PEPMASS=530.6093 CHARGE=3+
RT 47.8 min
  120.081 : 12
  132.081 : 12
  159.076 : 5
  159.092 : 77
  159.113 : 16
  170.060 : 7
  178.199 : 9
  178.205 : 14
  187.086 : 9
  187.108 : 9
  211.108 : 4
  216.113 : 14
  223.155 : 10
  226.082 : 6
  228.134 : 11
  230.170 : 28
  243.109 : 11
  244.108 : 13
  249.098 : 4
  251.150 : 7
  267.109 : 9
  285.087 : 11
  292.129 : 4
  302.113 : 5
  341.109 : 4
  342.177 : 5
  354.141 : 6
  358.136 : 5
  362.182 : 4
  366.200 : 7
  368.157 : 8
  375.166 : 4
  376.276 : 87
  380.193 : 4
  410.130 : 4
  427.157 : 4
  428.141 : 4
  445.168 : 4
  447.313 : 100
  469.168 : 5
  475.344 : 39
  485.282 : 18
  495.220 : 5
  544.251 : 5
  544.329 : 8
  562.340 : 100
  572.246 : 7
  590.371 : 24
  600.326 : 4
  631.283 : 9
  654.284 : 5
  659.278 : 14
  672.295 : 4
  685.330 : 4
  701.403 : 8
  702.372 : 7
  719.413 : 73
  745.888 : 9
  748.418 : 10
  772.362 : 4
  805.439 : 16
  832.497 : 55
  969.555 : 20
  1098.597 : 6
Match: VQNQDSLGWDAK(tmt) [99%]
Calculated mass: 1588.8048 Da
Backbone bonds with an ion: 8 of 11
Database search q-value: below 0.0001
Protein match: Iron-sulfur clusters transporter ABCB7, mitochondrial (Abcb7, Q61102)
Species: Mus musculus
Precursor neutral mass: 1588.806 Da
Ions assigned: 447.313 = y2, 562.340 = y3, 376.276 = y1, 159.092 = imm(W), 230.170 = intact tag, 805.439 = y5, 216.113 = GW-CO internal, 244.108 = GW internal, 243.109 = QN internal, 228.134 = b2, 748.418 = y4, 544.329 = y3-H2O, 366.200 = y4-NH3 2+, 654.284 = b6-H2O, 358.136 = NQD internal, 342.177 = b3, 302.113 = WD internal, 672.295 = b6, 211.108 = b2-NH3, 445.168 = NQDS internal

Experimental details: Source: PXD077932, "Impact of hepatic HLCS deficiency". Taxonomy: Mus musculus. Peptides were produced with trypsin as the protease. Recorded with HCD fragmentation (instrument: Orbitrap Fusion Lumos).